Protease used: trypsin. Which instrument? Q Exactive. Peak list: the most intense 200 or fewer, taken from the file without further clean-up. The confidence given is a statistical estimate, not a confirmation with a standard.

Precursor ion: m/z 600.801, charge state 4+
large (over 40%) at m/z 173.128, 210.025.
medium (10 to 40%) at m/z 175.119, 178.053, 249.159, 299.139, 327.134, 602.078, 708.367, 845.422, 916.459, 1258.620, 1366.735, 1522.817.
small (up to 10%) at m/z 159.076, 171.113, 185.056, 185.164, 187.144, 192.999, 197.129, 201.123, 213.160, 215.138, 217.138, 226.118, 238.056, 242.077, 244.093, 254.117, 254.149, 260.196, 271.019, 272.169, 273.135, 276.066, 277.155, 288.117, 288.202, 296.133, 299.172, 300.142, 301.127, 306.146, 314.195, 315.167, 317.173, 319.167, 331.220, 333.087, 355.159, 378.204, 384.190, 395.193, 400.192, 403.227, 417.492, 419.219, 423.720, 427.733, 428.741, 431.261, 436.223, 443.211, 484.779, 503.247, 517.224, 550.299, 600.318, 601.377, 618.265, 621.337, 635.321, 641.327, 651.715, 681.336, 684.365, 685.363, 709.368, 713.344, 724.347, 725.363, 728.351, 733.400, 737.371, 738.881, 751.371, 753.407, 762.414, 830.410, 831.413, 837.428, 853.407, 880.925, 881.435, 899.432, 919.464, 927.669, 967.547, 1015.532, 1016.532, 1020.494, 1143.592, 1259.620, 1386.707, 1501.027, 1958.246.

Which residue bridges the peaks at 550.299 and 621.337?
The step is 71.038; alanine (A) has residue mass 71.037 and matches it.

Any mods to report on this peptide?
Modifications to report: none.

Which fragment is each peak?
mz,ion
173.128,a2
175.119,y1
201.123,b2
288.117,internal TGE
296.133,internal AHS
299.172,internal QVA
306.146,internal SAF
378.204,internal YIT
403.227,y3
550.299,y4
621.337,y5
708.367,y6
709.368,y6 M+1
737.371,y13 2+
830.410,y15 2+
845.422,y7
880.925,y16 2+
899.432,y8-NH3
916.459,y8
1015.532,y9
1016.532,y9 M+1
1143.592,y10
1258.620,y11
1259.620,y11 M+1
1386.707,y12

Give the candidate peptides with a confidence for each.
SIYYITGESKDQVAHSAFVER
Confidence: firm
Probable co-eluting peptide: DC[Carbamidomethyl]GVNWVILGHSERR, charge 3, m/z 599.96; its peaks: b2 276.066, y2 331.220, b3 333.087, y8 967.547, y11 1366.735, y13 1522.817